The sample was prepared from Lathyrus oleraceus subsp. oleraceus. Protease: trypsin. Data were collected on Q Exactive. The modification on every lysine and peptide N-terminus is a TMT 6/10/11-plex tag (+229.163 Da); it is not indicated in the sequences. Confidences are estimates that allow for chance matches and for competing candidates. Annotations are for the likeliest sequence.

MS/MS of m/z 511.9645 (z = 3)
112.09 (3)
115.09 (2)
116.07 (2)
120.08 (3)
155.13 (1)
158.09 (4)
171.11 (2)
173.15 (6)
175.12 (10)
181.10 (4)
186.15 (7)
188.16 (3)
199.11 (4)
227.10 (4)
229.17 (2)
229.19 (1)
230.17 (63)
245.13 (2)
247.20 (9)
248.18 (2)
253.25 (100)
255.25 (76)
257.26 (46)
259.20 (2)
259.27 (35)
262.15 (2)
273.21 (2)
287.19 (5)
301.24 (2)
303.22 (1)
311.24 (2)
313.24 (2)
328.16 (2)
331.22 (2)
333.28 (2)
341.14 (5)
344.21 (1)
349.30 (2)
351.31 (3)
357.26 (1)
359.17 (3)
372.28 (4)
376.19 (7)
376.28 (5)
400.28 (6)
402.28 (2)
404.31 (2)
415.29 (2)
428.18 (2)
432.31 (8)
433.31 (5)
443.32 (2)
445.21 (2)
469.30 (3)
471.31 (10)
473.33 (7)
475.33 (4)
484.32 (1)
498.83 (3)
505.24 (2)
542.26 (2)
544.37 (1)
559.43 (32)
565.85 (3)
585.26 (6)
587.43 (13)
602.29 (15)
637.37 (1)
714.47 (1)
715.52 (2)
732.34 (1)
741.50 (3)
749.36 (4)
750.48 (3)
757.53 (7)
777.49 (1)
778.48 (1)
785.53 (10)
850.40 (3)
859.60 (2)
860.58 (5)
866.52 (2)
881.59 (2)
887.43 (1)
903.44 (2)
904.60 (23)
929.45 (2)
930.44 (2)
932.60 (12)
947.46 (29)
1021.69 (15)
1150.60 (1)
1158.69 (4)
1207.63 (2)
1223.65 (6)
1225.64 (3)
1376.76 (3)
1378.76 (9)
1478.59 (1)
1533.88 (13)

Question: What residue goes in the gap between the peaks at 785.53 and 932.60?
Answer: The step is 147.07; phenylalanine (F) has residue mass 147.07 and matches it.

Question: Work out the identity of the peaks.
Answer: 175.12 -> y1 +R, 262.15 -> y2 +S, 376.19 -> y3 +N, 505.24 -> y4 +E, 602.29 -> y5 +P, 749.36 -> y6 +F, 850.40 -> y7 +T, 947.46 -> y8 +P, 587.43 -> b1 +K, 785.53 -> b3 +PT, 932.60 -> b4 +F, 1158.69 -> b6 +PE, 158.09 -> y1-NH3, 245.13 -> y2-NH3, 359.17 -> y3-NH3, 585.26 -> y5-NH3, 732.34 -> y6-NH3, 929.45 -> y8-H2O, 930.44 -> y8-NH3, 559.43 -> a1, 757.53 -> a3, 904.60 -> a4, 1533.88 -> prec, 341.14 -> int. PEN, 428.18 -> int. PENS, 112.09 -> Imm-R-NH3, 120.08 -> Imm-F, 230.17 -> cleaved tag

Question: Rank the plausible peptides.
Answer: {"KPTFPENSR": 0.99}

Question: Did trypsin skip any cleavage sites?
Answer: None.

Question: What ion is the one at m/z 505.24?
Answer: The ion y4 accounts for m/z 505.24: the last 4 residues (ENSR), charge 1+.